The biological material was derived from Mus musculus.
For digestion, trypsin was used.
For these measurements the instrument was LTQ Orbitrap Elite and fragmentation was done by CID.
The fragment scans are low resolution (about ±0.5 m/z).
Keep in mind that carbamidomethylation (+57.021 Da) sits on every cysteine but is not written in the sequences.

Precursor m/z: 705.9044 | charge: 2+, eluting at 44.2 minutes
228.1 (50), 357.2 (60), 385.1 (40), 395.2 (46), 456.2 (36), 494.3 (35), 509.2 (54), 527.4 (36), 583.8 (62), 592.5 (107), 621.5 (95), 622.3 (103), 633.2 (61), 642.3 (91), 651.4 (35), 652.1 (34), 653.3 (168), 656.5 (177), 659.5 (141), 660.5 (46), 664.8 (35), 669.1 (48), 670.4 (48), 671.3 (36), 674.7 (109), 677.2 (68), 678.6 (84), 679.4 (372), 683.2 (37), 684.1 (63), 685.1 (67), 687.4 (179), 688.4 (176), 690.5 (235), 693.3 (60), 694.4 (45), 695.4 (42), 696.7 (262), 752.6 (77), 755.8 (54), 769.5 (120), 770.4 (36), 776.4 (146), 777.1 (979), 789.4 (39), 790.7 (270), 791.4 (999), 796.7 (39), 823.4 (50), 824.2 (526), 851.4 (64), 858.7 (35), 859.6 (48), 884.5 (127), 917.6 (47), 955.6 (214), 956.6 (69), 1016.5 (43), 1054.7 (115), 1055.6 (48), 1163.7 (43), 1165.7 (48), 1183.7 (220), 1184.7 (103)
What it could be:
1. VKEVADFKVFTK (prob. 99%)
Modified residues: none | Calculated mass: 1409.7919 Da | Share of listed intensity explained: 28% | Bond coverage: 10 of 11 | Organism: Mus musculus | Measured neutral mass: 1409.794 Da
Identified fragments:
228.1 50 unassigned
357.2 60 b3
385.1 40 unassigned
395.2 46 y3
456.2 36 b4
494.3 35 y4
509.2 54 unassigned
527.4 36 b5
583.8 62 unassigned
592.5 107 y10^2+
621.5 95 unassigned
622.3 103 y5
633.2 61 unassigned
642.3 91 b6
651.4 35 unassigned
652.1 34 unassigned
653.3 168 unassigned
656.5 177 y11^2+
659.5 141 unassigned
660.5 46 unassigned
664.8 35 unassigned
669.1 48 unassigned
670.4 48 unassigned
671.3 36 unassigned
674.7 109 unassigned
677.2 68 unassigned
678.6 84 unassigned
679.4 372 unassigned
683.2 37 unassigned
684.1 63 unassigned
685.1 67 unassigned
687.4 179 unassigned
688.4 176 unassigned
690.5 235 unassigned
693.3 60 unassigned
694.4 45 unassigned
695.4 42 unassigned
696.7 262 precursor-H2O^2+
752.6 77 unassigned
755.8 54 unassigned
769.5 120 y6
770.4 36 y6 13C
776.4 146 unassigned
777.1 979 unassigned
789.4 39 b7
790.7 270 unassigned
791.4 999 unassigned
796.7 39 unassigned
823.4 50 unassigned
824.2 526 unassigned
851.4 64 unassigned
858.7 35 unassigned
859.6 48 unassigned
884.5 127 y7
917.6 47 b8
955.6 214 y8
956.6 69 y8 13C
1016.5 43 b9
1054.7 115 y9
1055.6 48 y9 13C
1163.7 43 b10
1165.7 48 y10-H2O
1183.7 220 y10
1184.7 103 y10 13C